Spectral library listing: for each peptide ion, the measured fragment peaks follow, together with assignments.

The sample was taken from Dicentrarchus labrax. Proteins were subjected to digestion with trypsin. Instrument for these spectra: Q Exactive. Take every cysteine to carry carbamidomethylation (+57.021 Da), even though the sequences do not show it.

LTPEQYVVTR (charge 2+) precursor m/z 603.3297
(84.045 m/z, 17) "immonium E-H2O",
(84.081 m/z, 24),
(86.097 m/z, 87) "immonium L/I",
(101.071 m/z, 16) "immonium Q",
(102.055 m/z, 9) "immonium E",
(110.072 m/z, 11),
(120.081 m/z, 12),
(125.107 m/z, 9),
(129.102 m/z, 24),
(130.086 m/z, 7),
(136.076 m/z, 9) "immonium Y",
(142.123 m/z, 26),
(147.113 m/z, 8),
(152.107 m/z, 17),
(159.092 m/z, 7),
(169.134 m/z, 13),
(175.119 m/z, 19) "y1",
(181.097 m/z, 7) "internal-TP-H2O",
(187.144 m/z, 56) "a2",
(199.108 m/z, 62) "internal-TP",
(209.092 m/z, 7) "internal-PE-H2O",
(215.139 m/z, 34) "b2",
(227.103 m/z, 56) "internal-PE",
(234.145 m/z, 8),
(276.167 m/z, 17) "y2",
(355.161 m/z, 40) "internal-PEQ",
(374.211 m/z, 11) "y6-H2O++",
(375.235 m/z, 28) "y3",
(474.303 m/z, 42) "y4",
(487.259 m/z, 8) "y8-H2O++",
(487.752 m/z, 9) "y8-NH3++",
(496.264 m/z, 100) "y8++",
(518.225 m/z, 11) "internal-PEQY",
(546.788 m/z, 7) "y9++",
(637.366 m/z, 64) "y5",
(748.400 m/z, 13) "y6-NH3",
(765.425 m/z, 96) "y6",
(876.456 m/z, 7) "y7-H2O",
(894.467 m/z, 53) "y7",
(991.520 m/z, 72) "y8"
Confidence: high

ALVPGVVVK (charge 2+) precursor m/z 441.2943
(70.066 m/z, 46) "immonium P",
(72.082 m/z, 53) "immonium V",
(84.045 m/z, 16),
(84.081 m/z, 11) "immonium K-NH3",
(86.097 m/z, 100) "immonium L/I",
(102.055 m/z, 9),
(112.087 m/z, 7),
(120.081 m/z, 4),
(129.102 m/z, 7) "y1-H2O",
(130.086 m/z, 8) "y1-NH3",
(136.076 m/z, 10),
(147.113 m/z, 8) "y1",
(155.082 m/z, 5) "internal-PG",
(157.134 m/z, 41) "a2",
(167.082 m/z, 3),
(169.134 m/z, 12) "internal-VP-CO",
(175.119 m/z, 5),
(185.104 m/z, 4),
(185.129 m/z, 45) "b2",
(185.165 m/z, 4),
(187.072 m/z, 5),
(197.129 m/z, 4) "internal-VP",
(215.139 m/z, 6),
(246.182 m/z, 3) "y2",
(249.160 m/z, 6),
(253.166 m/z, 5),
(254.150 m/z, 15) "internal-VPG",
(277.155 m/z, 3),
(299.700 m/z, 12) "y6++",
(325.224 m/z, 6),
(345.250 m/z, 3) "y3",
(353.218 m/z, 17) "internal-VPGV",
(452.286 m/z, 8) "internal-PGVVV",
(510.267 m/z, 10),
(538.784 m/z, 3),
(539.286 m/z, 4),
(598.392 m/z, 24) "y6",
(604.320 m/z, 4),
(642.392 m/z, 6),
(697.461 m/z, 3) "y7"
Confidence: high

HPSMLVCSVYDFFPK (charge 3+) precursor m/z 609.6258
(129.102 m/z, 55) "y1-H2O",
(130.086 m/z, 27) "y1-NH3",
(133.043 m/z, 59) "immonium C(cam)",
(136.076 m/z, 72) "immonium Y",
(144.565 m/z, 14),
(146.063 m/z, 21),
(147.113 m/z, 49) "y1",
(159.113 m/z, 15),
(171.112 m/z, 17),
(173.092 m/z, 17),
(175.119 m/z, 27),
(191.086 m/z, 13),
(216.098 m/z, 19),
(226.155 m/z, 19) "y2-H2O",
(235.119 m/z, 63) "b2",
(244.166 m/z, 100) "y2",
(258.145 m/z, 19),
(279.098 m/z, 16) "internal-YD",
(285.008 m/z, 14),
(299.062 m/z, 15),
(355.070 m/z, 43),
(435.183 m/z, 20) "b4-H2O",
(453.193 m/z, 14) "b4",
(538.302 m/z, 14) "y4",
(548.264 m/z, 19) "b5-H2O",
(566.275 m/z, 100) "b5",
(626.422 m/z, 29),
(647.329 m/z, 18) "b6-H2O",
(653.329 m/z, 20) "y5",
(665.341 m/z, 30) "b6",
(698.345 m/z, 24),
(739.505 m/z, 19),
(809.380 m/z, 14),
(816.394 m/z, 46) "y6",
(894.397 m/z, 14) "b8-H2O",
(895.400 m/z, 17),
(899.535 m/z, 27),
(913.437 m/z, 31),
(915.454 m/z, 16) "y7",
(1002.487 m/z, 20) "y8"
Confidence: high

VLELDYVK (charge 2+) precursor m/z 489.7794
(70.066 m/z, 4),
(72.081 m/z, 60) "immonium V",
(74.061 m/z, 3),
(84.081 m/z, 5) "immonium K-NH3",
(86.097 m/z, 100) "immonium L/I",
(102.055 m/z, 3) "immonium E",
(104.053 m/z, 3),
(110.071 m/z, 5),
(120.081 m/z, 4),
(129.102 m/z, 7) "y1-H2O",
(130.086 m/z, 5) "y1-NH3",
(136.076 m/z, 12) "immonium Y",
(147.113 m/z, 10) "y1",
(173.128 m/z, 4),
(175.119 m/z, 4),
(183.113 m/z, 5),
(185.165 m/z, 43) "a2",
(186.123 m/z, 3),
(199.180 m/z, 9),
(201.123 m/z, 3),
(211.107 m/z, 4),
(213.159 m/z, 12) "b2",
(215.139 m/z, 5) "internal-LE-CO",
(228.134 m/z, 13),
(243.134 m/z, 5) "internal-LE",
(246.181 m/z, 6) "y2",
(282.181 m/z, 3),
(310.176 m/z, 3) "y5-H2O++",
(340.150 m/z, 4) "internal-ELD-H2O",
(358.160 m/z, 6) "internal-ELD",
(392.181 m/z, 3) "internal-LDY",
(409.244 m/z, 5) "y3",
(493.228 m/z, 3),
(505.254 m/z, 8),
(521.223 m/z, 2) "internal-ELDY",
(524.271 m/z, 3) "y4",
(637.354 m/z, 5) "y5",
(652.322 m/z, 9),
(751.391 m/z, 4),
(766.397 m/z, 10) "y6"
Confidence: high

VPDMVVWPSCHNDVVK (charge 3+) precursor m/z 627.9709
(130.086 m/z, 30) "y1-NH3",
(136.076 m/z, 31),
(147.113 m/z, 43) "y1",
(159.092 m/z, 61) "immonium W",
(169.134 m/z, 25) "a2",
(175.119 m/z, 26),
(185.092 m/z, 20) "internal-PS",
(197.129 m/z, 17) "b2",
(201.123 m/z, 20),
(213.087 m/z, 55) "internal-PD",
(215.139 m/z, 14),
(229.118 m/z, 26),
(247.075 m/z, 21) "internal-DM",
(249.160 m/z, 22),
(262.151 m/z, 15),
(277.154 m/z, 19),
(288.203 m/z, 30),
(312.155 m/z, 16) "b3",
(330.183 m/z, 13) "internal-MVV",
(344.127 m/z, 44) "internal-PDM",
(346.143 m/z, 28) "internal-DMV",
(415.201 m/z, 20) "a4",
(443.196 m/z, 40) "b4",
(514.269 m/z, 16) "a5",
(528.250 m/z, 31) "y9++",
(542.264 m/z, 30) "b5",
(597.336 m/z, 40),
(621.290 m/z, 18) "y10++",
(711.247 m/z, 19) "internal-PSCHND",
(711.376 m/z, 14) "y6",
(728.343 m/z, 13) "internal-PDMVVW",
(810.319 m/z, 16),
(881.481 m/z, 25),
(909.388 m/z, 13),
(927.490 m/z, 17),
(958.438 m/z, 16) "y8",
(980.550 m/z, 19),
(993.518 m/z, 14),
(1055.494 m/z, 100) "y9",
(1241.574 m/z, 28) "y10"
Confidence: high